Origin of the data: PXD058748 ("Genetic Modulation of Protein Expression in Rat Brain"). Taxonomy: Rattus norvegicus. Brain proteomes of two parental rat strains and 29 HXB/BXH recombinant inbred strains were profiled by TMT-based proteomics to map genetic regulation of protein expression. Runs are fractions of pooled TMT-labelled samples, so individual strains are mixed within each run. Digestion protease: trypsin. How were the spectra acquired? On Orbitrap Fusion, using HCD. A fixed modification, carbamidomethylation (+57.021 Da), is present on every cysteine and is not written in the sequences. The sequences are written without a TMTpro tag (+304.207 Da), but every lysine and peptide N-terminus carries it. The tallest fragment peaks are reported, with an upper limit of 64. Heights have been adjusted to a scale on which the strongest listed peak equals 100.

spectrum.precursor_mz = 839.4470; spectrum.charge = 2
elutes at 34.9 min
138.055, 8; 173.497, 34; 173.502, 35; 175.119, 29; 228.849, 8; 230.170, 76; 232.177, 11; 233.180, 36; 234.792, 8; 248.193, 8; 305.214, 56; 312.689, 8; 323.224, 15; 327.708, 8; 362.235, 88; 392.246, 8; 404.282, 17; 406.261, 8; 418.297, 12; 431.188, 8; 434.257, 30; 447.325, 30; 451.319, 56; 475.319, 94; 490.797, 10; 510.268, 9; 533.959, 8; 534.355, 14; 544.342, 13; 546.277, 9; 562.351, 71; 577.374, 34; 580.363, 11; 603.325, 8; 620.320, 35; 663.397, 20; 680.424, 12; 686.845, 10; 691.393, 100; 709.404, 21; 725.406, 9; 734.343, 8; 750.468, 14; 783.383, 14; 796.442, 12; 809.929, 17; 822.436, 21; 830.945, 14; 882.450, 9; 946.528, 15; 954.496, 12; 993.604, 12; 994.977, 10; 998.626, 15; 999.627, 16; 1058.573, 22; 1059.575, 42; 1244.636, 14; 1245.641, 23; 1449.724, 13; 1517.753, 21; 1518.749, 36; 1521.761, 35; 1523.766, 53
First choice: EADYVAHATQLR, very likely
Mods: only the fixed ones | Monoisotopic mass: 1676.8807 Da | Error: -0.7 ppm | Matched intensity: 16% | Cleavages seen: 6 of 11 | Precursor neutral mass: 1676.879 Da | Order taken from the database: A2-D3, H7-L11
Annotation: 175.12 (y(1)), 305.21 (intact tag), 406.26 (a(1)), 434.26 (b(1)), 620.32 (b(3)), 686.85 (b(10)-18^2), 725.41 (y(6)), 783.38 (b(4)), 796.44 (y(7)), 882.45 (b(5)), 1058.57 (y(9)), 1244.64 (y(11))